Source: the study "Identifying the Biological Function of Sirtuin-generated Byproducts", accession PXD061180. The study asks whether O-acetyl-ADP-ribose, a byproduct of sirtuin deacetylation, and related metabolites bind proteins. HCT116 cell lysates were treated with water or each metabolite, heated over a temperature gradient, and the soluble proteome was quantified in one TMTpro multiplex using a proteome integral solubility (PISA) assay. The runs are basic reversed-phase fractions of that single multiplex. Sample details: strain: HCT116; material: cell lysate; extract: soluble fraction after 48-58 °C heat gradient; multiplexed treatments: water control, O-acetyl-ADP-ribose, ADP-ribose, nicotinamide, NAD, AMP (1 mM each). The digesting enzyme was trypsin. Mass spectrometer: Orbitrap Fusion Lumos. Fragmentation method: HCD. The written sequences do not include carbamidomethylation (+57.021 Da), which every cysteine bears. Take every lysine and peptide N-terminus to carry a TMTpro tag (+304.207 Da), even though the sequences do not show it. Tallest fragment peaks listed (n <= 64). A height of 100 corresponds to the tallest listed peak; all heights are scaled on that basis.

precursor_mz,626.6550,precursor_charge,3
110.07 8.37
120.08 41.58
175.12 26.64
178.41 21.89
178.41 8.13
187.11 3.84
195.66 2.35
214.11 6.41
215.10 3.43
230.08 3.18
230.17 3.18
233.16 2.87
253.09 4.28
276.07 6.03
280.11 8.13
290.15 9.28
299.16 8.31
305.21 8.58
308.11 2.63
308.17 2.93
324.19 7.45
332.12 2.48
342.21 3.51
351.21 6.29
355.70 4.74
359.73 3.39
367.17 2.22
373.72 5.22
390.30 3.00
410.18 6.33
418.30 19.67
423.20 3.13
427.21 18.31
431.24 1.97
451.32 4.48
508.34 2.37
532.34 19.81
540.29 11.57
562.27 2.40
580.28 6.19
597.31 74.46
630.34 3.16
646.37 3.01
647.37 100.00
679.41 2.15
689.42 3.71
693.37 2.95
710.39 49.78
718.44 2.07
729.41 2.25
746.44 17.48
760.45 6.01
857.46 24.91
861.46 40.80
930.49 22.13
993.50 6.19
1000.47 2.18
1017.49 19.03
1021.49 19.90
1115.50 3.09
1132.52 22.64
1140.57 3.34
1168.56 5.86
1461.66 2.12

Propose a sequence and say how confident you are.
LNDVDCFLGLHDR (secure, 99%)

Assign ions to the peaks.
{"y1": 175.12, "y2": 290.15, "y3": 427.21, "y3^2+": 214.11, "y4": 540.29, "y5": 597.31, "y5^2+": 299.16, "y6": 710.39, "y6^2+": 355.70, "y7": 857.46, "y8": 1017.49, "y9": 1132.52, "b1": 418.30, "b2": 532.34, "b3": 647.37, "b4": 746.44, "b5": 861.46, "b6": 1021.49, "b7": 1168.56, "y3-NH3": 410.18, "y5-NH3": 580.28, "y6-NH3": 693.37, "y8-NH3": 1000.47, "y9-NH3": 1115.50, "b3-NH3": 630.34, "b4-NH3": 729.41, "a1": 390.30, "a4": 718.44, "a6": 993.50, "a7": 1140.57, "int(DV-CO)": 187.11, "int(DV)": 215.10, "int(ND)": 230.08, "int(HD)": 253.09, "int(DC)": 276.07, "int(CF-CO)": 280.11, "int(CF)": 308.11, "int(GLH)": 308.17, "int(GLHD)": 423.20, "immonium H": 110.07, "immonium F": 120.08, "intact tag": 305.21}

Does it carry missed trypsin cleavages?
None.